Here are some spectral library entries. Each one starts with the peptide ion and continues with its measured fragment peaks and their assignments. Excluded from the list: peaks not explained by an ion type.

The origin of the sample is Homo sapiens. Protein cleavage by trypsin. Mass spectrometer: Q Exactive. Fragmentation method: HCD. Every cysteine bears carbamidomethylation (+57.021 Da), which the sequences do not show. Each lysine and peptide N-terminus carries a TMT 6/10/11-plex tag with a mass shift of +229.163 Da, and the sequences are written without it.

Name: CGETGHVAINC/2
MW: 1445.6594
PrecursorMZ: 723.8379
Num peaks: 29
102.055 4 Imm-E
110.071 90 Imm-H
133.042 3 Imm-C(cam)
157.133 3 internal AI-CO
171.112 3 internal VA
179.048 8 y1
185.128 2 internal AI
228.134 2 internal IN
230.169 9 whole tag
237.133 1 internal HV
276.064 8 y2-NH3
293.090 14 y2
390.200 3 b1
427.192 1 b6-H2O^2
436.199 100 b6^2
447.220 3 b2
485.734 24 b7^2
521.251 17 b8^2
548.267 1 a3
576.264 11 b3
649.316 2 a4
677.311 11 b4
706.337 3 a5
716.319 4 b5-H2O
734.332 78 b5
843.395 12 a6
871.392 20 b6
970.460 6 b7
1041.495 1 b8
Match confidence: almost certain

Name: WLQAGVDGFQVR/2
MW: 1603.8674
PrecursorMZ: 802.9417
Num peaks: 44
101.071 13 Imm-Q
112.087 4 Imm-R-NH3
120.081 44 Imm-F
158.092 9 y1-NH3
159.091 7 Imm-W
175.119 34 y1
177.102 3 internal GF-CO
200.139 4 internal QV-CO
205.097 5 internal GF
228.134 2 internal QV
230.169 100 whole tag
242.148 2 internal LQ
257.159 4 y2-NH3
272.124 2 internal GVD
274.186 4 y2
276.134 2 internal FQ
333.155 6 internal GFQ
343.160 2 internal AGVD
385.218 4 y3-NH3
388.254 16 a1
402.245 4 y3
416.248 33 b1
448.180 2 internal DGFQ
501.338 4 a2
529.333 15 b2
589.307 2 y5-NH3
606.334 65 y5
629.395 4 a3
657.391 17 b3
704.335 2 y6-NH3
721.358 2 y6
728.427 6 b4
856.520 2 a6
877.449 9 y8
884.516 4 b6
948.485 10 y9
999.543 10 b7
1056.564 7 b8
1058.536 2 y10-H2O
1059.518 5 y10-NH3
1076.545 7 y10
1175.635 2 a9
1189.632 12 y11
1203.638 4 b9
Match confidence: almost certain